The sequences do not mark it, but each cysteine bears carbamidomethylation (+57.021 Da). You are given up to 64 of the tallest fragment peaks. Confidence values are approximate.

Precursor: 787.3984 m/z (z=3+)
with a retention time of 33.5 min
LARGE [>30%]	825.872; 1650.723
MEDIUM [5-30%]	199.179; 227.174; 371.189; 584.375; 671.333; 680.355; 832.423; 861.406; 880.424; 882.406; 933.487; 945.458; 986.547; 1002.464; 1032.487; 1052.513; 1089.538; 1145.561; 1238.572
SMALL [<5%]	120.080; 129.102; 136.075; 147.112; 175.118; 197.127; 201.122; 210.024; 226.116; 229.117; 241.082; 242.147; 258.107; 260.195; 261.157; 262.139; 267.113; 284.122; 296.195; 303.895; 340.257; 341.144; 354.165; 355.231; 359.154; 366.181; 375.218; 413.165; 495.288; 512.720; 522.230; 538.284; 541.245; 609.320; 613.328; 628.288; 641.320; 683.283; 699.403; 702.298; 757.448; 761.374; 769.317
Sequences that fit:
1. ILLQELPGEEGEEKDAAYLDK, probability 0.99
Modifications: none
Chemical formula: C104H166N24O38
Intensity explained: 62%
Bonds covered: 12 of 20
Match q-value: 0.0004
Protein: Uncharacterized protein (PPAR00522_LOCUS12411, A0A7S0V3V6)
Protein positions: 42-62
Ion assignments:
| m/z | ion |
|---|---|
| 147.11 | y1 |
| 262.14 | y2 |
| 375.22 | y3 |
| 538.28 | y4 |
| 609.32 | y5 |
| 680.36 | y6 |
| 1052.51 | y9 |
| 1238.57 | y11 |
| 1650.72 | y15 |
| 825.87 | y15++ |
| 882.41 | y16++ |
| 227.17 | b2 |
| 340.26 | b3 |
| 129.10 | y1-H2O |
| 1002.46 | y18-NH3++ |
| 199.18 | a2 |
| 201.12 | internal-LD-CO |
| 229.12 | internal-LD |
| 242.15 | internal-LQ |
| 258.11 | internal-QE |
| 284.12 | internal-PGE |
| 355.23 | internal-LLQ |
| 371.19 | internal-LQE |
| 413.17 | internal-PGEE |
| 136.08 | Imm-Y |

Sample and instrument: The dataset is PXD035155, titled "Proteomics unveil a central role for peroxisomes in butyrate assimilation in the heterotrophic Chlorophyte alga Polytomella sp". The sample under study is from Polytomella sp. SAG 198.80. The sample: strain: SAG 198.80; material: cells; medium: HAP medium with acetate (1 gC/L); time: exponential growth phase. Proteins were digested with trypsin. The experiment used Q Exactive HF as its mass spectrometer.